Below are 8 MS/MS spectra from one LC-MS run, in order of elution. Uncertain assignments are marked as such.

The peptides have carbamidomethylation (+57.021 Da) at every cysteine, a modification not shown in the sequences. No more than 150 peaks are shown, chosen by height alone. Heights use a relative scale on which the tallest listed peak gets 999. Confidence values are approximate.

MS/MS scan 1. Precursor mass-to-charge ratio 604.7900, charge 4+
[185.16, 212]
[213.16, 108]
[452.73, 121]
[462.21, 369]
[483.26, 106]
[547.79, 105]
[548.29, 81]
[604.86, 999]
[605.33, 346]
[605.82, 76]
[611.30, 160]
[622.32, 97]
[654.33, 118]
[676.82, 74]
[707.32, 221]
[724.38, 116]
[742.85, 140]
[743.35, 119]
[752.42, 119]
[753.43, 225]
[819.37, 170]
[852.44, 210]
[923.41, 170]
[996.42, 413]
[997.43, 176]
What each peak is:
* 483.26 = y8^2+
* 547.79 = y9^2+
* 548.29 = y9^2+ isotope
* 611.30 = y5
* 676.82 = y11-H2O^2+
* 724.38 = y6
* 742.85 = y12^2+
* 743.35 = y12^2+ isotope
* 819.37 = b6
* 852.44 = y7
Rank 1: KK(gg)M(ox)EGDLNEM(ox)EIQLNHANR, uncertain, 55% / K(gg)KM(ox)EGDLNEM(ox)EIQLNHANR, outside chance, 35%
The peaks do not settle the modification site.

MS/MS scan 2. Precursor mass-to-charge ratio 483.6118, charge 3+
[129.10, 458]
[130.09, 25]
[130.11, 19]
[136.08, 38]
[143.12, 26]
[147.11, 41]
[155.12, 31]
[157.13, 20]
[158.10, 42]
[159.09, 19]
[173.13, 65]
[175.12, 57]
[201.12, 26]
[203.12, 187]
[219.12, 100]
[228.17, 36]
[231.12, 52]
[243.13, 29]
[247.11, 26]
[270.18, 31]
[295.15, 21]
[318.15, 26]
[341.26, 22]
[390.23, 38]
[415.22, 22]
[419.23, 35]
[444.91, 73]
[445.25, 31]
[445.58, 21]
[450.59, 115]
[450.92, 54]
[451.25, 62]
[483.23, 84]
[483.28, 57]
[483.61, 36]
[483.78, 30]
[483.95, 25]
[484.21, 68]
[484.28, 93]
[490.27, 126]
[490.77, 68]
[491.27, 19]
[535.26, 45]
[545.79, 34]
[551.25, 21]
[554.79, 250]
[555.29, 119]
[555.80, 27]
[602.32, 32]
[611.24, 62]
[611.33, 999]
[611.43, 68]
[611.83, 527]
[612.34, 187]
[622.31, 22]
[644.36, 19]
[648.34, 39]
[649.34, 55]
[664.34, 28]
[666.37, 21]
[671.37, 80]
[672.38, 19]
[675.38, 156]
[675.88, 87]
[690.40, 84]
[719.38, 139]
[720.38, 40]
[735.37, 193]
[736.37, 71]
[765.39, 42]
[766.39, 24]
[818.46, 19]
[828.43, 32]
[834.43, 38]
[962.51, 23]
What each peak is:
* 136.08 = Y immonium
* 175.12 = y1
* 228.17 = b2
* 243.13 = int. LE
* 341.26 = b3
* 390.23 = y6^2+
* 415.22 = int. EIAT
* 419.23 = b8-NH3^2+
* 450.59 = y11^3+
* 450.92 = y11^3+ isotope
* 483.61 = parent^3+
* 483.95 = parent^3+ isotope
* 490.27 = y8^2+
* 490.77 = y8^2+ isotope
* 491.27 = y8^2+ 2nd isotope
* 545.79 = y9-H2O^2+
* 554.79 = y9^2+
* 555.29 = y9^2+ isotope
* 555.80 = y9^2+ 2nd isotope
* 602.32 = y10-H2O^2+
* 611.33 = y10^2+
* 611.83 = y10^2+ isotope
* 612.34 = y10^2+ 2nd isotope
* 649.34 = y5-NH3
* 666.37 = y5
* 675.38 = y11^2+
* 675.88 = y11^2+ isotope
* 962.51 = y8-NH3
Rank 1: VKLEAEIATYRR, secure, 98%
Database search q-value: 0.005

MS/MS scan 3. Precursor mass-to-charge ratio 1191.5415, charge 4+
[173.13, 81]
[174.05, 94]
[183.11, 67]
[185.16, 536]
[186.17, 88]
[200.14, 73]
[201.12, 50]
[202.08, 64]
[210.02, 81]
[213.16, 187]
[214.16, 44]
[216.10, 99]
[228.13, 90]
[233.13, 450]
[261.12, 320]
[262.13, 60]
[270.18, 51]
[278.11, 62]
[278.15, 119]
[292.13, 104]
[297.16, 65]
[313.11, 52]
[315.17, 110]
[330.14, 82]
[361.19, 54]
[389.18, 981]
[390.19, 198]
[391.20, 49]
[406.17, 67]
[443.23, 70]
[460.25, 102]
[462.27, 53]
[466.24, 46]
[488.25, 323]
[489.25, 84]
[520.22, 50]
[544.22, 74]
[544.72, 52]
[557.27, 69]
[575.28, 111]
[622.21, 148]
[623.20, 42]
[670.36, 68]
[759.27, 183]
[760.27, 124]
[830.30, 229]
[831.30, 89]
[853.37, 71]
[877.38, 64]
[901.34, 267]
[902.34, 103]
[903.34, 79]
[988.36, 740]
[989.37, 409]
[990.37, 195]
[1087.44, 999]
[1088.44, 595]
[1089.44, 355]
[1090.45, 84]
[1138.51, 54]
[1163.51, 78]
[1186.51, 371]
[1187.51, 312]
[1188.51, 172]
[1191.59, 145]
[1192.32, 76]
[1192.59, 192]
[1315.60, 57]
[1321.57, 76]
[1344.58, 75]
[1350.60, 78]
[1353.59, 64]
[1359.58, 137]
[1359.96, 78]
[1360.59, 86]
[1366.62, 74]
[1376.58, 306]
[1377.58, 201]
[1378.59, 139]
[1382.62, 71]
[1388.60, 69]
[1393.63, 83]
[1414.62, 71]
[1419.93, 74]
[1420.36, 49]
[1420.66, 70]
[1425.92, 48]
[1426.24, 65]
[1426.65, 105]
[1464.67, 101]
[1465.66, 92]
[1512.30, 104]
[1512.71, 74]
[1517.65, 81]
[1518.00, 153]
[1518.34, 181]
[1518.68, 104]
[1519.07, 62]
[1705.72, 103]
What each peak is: no ion series assigned
Rank 1: unknown

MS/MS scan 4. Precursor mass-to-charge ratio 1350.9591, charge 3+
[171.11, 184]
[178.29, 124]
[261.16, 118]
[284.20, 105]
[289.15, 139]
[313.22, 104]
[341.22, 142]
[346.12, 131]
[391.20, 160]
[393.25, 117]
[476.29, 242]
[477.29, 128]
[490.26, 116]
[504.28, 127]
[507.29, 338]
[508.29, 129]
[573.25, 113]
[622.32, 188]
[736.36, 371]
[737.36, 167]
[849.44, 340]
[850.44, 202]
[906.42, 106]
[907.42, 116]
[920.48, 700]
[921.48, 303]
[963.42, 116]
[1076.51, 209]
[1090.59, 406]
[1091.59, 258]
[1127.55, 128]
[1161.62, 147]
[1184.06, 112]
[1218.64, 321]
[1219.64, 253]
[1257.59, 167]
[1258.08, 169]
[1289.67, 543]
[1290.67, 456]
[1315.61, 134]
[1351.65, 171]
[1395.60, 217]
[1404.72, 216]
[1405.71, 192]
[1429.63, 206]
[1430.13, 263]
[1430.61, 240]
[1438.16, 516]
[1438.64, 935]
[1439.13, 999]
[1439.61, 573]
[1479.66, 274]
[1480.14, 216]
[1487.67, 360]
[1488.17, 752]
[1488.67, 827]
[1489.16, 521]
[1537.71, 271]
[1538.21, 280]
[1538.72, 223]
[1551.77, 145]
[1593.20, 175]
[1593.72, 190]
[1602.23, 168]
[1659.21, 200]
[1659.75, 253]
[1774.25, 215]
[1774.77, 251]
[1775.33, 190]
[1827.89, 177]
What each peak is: no ion series assigned
Rank 1: unidentified
Part of the spectrum fits: GILGYTEDQVVSCDFNSNSHSSTFDAGAGIALNDNFVK (3+, m/z 1350.62): b2 171.11, b3 284.20, b4 341.22, y3 393.25, b5 504.28, y4 507.29, y5 622.32, y6 736.36, y8 920.48, y10 1090.59, y12 1218.64, y15 1551.77

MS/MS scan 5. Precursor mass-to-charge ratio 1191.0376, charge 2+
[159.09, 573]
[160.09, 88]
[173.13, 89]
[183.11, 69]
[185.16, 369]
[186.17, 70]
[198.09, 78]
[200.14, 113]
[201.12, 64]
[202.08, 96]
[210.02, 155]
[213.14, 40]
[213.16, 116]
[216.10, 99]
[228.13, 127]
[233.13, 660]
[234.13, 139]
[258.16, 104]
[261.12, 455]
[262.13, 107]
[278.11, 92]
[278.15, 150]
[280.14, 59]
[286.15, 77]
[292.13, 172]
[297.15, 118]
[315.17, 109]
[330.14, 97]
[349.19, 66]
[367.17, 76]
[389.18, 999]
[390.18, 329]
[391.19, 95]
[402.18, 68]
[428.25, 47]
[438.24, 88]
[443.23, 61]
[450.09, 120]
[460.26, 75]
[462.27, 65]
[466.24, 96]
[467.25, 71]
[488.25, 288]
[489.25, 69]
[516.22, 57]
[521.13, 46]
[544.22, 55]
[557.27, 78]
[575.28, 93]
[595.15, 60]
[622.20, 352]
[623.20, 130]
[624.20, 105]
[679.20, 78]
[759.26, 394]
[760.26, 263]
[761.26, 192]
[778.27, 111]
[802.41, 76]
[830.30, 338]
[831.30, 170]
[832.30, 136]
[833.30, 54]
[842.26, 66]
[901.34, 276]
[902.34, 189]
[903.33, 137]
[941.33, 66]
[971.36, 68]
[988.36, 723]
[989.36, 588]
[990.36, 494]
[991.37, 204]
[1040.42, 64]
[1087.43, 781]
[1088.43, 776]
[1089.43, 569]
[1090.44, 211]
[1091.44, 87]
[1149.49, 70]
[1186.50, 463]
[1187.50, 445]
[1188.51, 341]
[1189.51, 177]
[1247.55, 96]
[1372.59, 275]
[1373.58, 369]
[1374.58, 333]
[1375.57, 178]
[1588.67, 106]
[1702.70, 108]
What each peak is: no ion series assigned
Rank 1: not identified

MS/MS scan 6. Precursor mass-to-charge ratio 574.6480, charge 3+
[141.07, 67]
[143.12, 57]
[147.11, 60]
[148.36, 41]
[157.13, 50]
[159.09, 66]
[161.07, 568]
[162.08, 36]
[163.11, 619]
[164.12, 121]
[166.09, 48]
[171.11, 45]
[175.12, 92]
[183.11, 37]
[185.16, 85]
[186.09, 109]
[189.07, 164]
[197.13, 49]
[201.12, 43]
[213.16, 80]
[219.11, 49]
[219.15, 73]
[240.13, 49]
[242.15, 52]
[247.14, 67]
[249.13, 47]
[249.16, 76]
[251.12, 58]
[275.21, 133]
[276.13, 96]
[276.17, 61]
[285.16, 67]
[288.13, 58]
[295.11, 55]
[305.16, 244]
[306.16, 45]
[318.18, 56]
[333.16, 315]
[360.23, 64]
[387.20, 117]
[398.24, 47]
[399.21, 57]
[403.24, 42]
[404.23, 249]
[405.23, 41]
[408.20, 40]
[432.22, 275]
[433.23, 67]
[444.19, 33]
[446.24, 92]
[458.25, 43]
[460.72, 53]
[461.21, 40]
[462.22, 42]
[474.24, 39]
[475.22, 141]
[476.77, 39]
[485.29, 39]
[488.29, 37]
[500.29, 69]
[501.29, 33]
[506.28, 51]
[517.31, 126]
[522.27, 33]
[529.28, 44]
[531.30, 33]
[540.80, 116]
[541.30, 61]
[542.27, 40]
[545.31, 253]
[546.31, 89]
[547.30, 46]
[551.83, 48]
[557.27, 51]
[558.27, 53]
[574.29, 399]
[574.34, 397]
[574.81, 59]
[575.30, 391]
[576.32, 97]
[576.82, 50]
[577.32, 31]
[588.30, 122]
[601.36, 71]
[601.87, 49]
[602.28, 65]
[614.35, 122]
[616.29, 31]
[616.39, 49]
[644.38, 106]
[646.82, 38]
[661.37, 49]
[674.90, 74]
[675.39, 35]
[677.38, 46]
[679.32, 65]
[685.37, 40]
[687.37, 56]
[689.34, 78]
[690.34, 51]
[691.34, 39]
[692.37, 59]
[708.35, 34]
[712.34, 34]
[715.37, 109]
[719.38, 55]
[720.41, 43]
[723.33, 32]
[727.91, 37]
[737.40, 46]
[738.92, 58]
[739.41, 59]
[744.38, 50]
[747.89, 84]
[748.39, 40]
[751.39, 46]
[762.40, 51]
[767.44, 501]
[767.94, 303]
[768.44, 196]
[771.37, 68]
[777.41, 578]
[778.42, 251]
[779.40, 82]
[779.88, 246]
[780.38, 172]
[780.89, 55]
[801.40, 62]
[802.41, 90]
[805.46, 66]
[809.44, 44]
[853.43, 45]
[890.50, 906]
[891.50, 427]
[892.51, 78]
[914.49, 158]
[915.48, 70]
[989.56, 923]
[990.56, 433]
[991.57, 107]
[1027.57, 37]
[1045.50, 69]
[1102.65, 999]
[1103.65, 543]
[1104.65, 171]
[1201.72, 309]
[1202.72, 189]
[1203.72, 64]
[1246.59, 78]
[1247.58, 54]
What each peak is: no ion series assigned
Rank 1: no reliable match

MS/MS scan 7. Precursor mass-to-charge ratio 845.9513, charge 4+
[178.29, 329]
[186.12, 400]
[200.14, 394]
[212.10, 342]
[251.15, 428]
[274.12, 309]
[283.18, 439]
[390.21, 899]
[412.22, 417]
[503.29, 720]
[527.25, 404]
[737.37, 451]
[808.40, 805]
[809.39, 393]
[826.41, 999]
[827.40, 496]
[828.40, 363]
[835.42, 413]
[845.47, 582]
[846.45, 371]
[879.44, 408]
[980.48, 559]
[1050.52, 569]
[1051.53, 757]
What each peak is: no ion series assigned
Rank 1: not identified

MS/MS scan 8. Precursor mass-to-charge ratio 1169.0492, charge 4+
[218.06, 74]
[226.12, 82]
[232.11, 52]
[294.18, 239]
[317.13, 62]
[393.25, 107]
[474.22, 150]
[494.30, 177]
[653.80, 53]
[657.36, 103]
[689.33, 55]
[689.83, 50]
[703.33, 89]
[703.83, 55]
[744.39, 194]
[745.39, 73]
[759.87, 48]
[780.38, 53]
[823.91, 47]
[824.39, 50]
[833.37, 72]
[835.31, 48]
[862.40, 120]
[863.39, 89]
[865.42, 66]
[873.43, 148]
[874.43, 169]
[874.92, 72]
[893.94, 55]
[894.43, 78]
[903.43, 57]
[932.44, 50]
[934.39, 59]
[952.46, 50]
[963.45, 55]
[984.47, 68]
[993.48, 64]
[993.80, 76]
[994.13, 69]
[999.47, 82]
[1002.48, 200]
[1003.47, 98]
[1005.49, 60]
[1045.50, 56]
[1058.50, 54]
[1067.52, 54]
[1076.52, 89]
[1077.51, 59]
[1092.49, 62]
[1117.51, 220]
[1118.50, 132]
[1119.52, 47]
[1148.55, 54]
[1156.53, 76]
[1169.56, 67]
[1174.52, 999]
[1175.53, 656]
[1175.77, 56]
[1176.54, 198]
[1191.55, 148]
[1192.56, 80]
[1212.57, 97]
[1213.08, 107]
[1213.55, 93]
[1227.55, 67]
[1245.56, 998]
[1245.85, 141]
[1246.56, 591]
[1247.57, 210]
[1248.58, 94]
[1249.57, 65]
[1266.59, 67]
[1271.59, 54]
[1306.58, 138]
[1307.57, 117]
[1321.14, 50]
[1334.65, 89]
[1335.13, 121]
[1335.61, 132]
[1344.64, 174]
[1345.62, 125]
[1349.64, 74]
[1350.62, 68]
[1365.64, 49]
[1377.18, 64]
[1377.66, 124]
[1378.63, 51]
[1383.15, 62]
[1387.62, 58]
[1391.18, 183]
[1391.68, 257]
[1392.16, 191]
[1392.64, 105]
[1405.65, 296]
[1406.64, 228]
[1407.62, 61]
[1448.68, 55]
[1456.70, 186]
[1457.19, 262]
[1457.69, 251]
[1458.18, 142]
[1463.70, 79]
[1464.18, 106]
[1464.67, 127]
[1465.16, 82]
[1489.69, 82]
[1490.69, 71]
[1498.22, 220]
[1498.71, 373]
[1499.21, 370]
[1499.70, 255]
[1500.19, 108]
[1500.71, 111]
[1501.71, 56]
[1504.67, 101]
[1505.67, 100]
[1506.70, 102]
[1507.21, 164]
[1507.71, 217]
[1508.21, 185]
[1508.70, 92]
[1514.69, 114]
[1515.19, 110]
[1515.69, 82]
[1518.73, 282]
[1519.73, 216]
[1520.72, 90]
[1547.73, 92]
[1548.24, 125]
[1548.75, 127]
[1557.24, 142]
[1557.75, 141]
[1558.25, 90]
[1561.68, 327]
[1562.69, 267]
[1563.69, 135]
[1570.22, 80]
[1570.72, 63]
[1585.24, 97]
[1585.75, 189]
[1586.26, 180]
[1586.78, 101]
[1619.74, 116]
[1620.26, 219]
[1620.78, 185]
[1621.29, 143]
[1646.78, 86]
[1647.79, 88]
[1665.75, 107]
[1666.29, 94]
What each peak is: no ion series assigned
Rank 1: no peptide assigned

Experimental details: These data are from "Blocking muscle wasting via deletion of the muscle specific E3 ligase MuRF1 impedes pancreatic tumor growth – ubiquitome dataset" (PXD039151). Source organism: Mus musculus. The study asks whether the muscle-specific E3 ubiquitin ligase MuRF1 is required for muscle wasting caused by pancreatic cancer. Wild-type and MuRF1 knockout mice received orthotopic KPC pancreatic tumor cells or saline (sham), and tibialis anterior muscles were collected over tumor progression. This dataset covers the ubiquitinome, measured on pooled muscle samples per group. Sample conditions: material: tibialis anterior muscle (pooled); extract: diGly (K-ε-GG) ubiquitin remnant peptide enrichment. The digest was prepared with trypsin. Mass spectrometer: Orbitrap Fusion Lumos. Fragmentation method: HCD.